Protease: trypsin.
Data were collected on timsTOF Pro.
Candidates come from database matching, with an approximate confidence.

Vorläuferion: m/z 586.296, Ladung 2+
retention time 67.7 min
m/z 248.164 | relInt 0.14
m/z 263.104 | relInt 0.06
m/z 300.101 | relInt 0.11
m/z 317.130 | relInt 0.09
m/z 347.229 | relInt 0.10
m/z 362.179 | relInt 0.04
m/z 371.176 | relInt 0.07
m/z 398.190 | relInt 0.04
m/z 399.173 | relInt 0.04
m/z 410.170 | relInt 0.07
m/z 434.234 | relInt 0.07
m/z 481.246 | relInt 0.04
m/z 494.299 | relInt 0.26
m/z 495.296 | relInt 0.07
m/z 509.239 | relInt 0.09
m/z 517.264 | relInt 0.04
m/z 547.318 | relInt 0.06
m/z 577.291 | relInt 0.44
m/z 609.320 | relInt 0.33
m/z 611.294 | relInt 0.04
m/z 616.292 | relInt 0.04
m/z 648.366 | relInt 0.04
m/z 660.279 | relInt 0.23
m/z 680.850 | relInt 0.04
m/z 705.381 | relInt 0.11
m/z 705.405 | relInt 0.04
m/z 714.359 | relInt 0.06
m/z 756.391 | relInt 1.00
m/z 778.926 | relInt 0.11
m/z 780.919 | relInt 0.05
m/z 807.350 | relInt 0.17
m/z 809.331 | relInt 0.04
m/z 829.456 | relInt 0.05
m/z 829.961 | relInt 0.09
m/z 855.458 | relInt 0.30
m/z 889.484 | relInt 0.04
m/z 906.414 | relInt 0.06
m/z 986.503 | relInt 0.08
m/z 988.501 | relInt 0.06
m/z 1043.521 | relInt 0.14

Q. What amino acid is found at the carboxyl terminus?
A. Lysine, i.e. K.

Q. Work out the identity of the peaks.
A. [(248.164, "y(2) +TK"), (347.229, "y(3) +V"), (494.299, "y(4) +F"), (609.320, "y(5) +D"), (756.391, "y(6) +F"), (855.458, "y(7) +V"), (986.503, "y(8) +M"), (1043.521, "y(9) +G"), (317.130, "b(3) +QGM"), (300.101, "b(3)-NH3"), (398.190, "b(4)-H2O"), (399.173, "b(4)-NH3"), (660.279, "b(6)-H2O"), (807.350, "b(7)-H2O"), (906.414, "b(8)-H2O"), (577.291, "precursor-H2O^2+"), (263.104, "int FD"), (410.170, "int FDF"), (509.239, "int VFDF")]

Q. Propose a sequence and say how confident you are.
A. QGMVFDFVTK
How sure: 99%

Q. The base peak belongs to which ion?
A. m/z 756.391 corresponds to y(6), i.e. the last 6 residues (FDFVTK), charge 1+.

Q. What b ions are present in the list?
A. b3.

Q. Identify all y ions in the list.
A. y2, y3, y4, y5, y6, y7, y8 and y9.